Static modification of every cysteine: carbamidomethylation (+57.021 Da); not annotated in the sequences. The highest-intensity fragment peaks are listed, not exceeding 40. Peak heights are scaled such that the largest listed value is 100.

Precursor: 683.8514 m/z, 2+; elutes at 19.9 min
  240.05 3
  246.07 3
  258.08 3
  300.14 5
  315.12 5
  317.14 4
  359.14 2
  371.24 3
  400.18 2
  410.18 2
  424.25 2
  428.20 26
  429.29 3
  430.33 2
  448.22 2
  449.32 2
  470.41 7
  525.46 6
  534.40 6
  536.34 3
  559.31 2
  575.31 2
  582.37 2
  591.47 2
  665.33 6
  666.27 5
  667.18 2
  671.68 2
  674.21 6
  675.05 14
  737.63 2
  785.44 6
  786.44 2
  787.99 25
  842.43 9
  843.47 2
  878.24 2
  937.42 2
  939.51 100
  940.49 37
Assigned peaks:
246.07 y2+
300.14 b3+
359.14 y3+
400.18 a4+
410.18 b4-H2O+
428.20 b4+
429.29 b4+ isotope
470.41 y9++
534.40 y10++
559.31 y5+
582.37 b6+
675.05 precursor-H2O++
785.44 y7+
786.44 y7+ isotope
842.43 y8+
843.47 y8+ isotope
937.42 b9+
939.51 y9+
940.49 y9+ isotope
Ranking:
* LGEQPGPEEALAR: 0.99
Formula: C58H95N17O21; Matched intensity: 73%; Bond coverage: 8 of 12; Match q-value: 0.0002; Protein: Filensin (Bfsp1, Q02435); Species: Rattus norvegicus; Neutral mass: 1365.688 Da; Residues the ladder does not order: L1-E3, P7-E8, A12-R13

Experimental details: The sample originates from Rattus norvegicus. Sample conditions: strain: Brown Norway; material: retina. Enzymatic digestion was performed using trypsin. Analysis was carried out on LTQ Orbitrap Velos. Fragments were measured at unit resolution, so match them within 0.5 m/z.